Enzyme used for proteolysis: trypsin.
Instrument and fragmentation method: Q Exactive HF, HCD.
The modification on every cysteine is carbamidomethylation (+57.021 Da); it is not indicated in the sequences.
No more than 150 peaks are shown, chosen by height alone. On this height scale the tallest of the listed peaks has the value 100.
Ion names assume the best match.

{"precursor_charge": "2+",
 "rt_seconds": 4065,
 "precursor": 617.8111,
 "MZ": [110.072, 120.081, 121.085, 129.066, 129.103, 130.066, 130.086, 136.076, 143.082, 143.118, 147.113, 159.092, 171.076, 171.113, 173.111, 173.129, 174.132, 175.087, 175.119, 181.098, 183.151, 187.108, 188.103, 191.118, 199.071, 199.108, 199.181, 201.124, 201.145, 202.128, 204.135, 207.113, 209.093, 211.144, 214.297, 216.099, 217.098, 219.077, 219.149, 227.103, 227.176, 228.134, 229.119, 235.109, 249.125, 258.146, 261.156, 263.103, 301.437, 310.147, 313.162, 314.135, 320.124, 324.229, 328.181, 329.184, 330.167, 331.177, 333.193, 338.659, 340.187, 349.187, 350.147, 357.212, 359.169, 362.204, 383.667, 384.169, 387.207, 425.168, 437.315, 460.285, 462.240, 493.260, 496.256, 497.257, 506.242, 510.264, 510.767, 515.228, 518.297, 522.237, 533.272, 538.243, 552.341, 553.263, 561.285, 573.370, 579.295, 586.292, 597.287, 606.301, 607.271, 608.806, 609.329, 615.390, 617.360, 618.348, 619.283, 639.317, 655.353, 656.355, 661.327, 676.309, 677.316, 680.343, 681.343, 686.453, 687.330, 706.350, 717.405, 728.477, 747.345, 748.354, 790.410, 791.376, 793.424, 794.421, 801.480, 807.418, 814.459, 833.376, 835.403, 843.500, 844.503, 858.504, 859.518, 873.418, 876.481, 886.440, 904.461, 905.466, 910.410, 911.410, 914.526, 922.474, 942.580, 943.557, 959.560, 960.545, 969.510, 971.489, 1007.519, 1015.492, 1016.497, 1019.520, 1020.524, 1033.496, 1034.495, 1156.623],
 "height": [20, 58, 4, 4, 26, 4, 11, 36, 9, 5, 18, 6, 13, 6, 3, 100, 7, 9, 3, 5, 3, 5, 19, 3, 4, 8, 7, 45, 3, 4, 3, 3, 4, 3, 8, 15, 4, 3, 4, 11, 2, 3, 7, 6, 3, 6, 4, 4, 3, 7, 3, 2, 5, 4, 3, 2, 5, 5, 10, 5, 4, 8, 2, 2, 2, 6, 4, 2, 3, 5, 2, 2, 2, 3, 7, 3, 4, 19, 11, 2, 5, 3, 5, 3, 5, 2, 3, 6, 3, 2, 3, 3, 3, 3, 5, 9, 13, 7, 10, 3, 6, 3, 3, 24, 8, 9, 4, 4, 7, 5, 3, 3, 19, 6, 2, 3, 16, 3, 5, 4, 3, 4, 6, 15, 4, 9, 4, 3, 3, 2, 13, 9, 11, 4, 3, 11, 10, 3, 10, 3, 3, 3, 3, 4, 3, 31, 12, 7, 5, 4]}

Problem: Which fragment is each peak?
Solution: y1 +K = 147.113, y2 +W = 333.193, y3 +E = 462.240, y4 +A = 533.272, y5 +F = 680.343, y6 +L = 793.424, y7 +E = 922.474, y8 +P = 1019.520, y8++ = 510.264, b2 +NT = 216.099, y1-H2O = 129.103, y1-NH3 = 130.086, y7-H2O = 904.461, b2-NH3 = 199.071, b4-NH3 = 425.168, a2 = 188.103, precursor-H2O++ = 608.806, int. PEL = 340.187, imm(F) = 120.081, imm(W) = 159.092, imm(F) M+1 = 121.085, y8++ M+1 = 510.767, y5 M+1 = 681.343, y6 M+1 = 794.421, y7-H2O M+1 = 905.466, y8 M+1 = 1020.524

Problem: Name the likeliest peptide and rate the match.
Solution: NTPELFAEWK
Match confidence: 0.99

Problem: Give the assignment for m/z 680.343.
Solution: mz=680.343; ion=y5; description=the last 5 residues (FAEWK), charge 1+

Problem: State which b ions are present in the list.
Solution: b2.